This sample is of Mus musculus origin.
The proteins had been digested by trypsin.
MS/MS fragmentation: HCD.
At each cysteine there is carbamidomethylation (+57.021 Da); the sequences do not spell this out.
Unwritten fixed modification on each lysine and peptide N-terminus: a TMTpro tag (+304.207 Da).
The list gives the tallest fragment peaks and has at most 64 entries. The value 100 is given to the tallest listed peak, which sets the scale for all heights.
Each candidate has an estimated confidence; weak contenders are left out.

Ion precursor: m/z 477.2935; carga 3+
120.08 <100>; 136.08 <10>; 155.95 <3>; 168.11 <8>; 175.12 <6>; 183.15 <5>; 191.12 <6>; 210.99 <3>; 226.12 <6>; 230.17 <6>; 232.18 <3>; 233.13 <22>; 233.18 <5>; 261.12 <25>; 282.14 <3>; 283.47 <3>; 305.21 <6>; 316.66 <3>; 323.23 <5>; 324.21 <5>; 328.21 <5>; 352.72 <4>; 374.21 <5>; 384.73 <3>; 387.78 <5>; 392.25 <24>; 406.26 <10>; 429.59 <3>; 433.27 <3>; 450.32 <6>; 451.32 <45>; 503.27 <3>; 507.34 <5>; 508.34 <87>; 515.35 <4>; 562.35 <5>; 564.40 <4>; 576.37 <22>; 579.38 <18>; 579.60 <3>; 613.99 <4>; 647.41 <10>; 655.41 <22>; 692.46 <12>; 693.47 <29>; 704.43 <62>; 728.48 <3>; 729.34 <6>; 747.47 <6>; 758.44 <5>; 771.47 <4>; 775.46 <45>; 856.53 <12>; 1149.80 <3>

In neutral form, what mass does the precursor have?
The value is 1428.859 Da, the product of (m/z − 1.00728) and 3.

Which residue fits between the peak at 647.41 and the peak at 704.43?
Observed 57.02, residue mass 57.02, matched to glycine (G).

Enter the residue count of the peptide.
9 residues long.

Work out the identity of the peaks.
120.08 imm F, 305.21 whole tag, 328.21 y3++, 406.26 b1, 451.32 y1, 508.34 y2, 576.37 b3, 647.41 b4, 655.41 y3, 704.43 b5, 747.47 a6, 775.46 b6

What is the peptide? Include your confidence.
TLGAGAFGK
Conf.: high, 99%

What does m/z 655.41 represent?
The identity of the m/z 655.41 peak is y3: the last 3 residues (FGK), charge 1+.

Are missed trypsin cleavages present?
No missed cleavages.

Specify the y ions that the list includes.
y1, y2 and y3.

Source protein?
Mast/stem cell growth factor receptor Kit (Kit, P05532), residues 597 to 605 (shared; other genes: 1).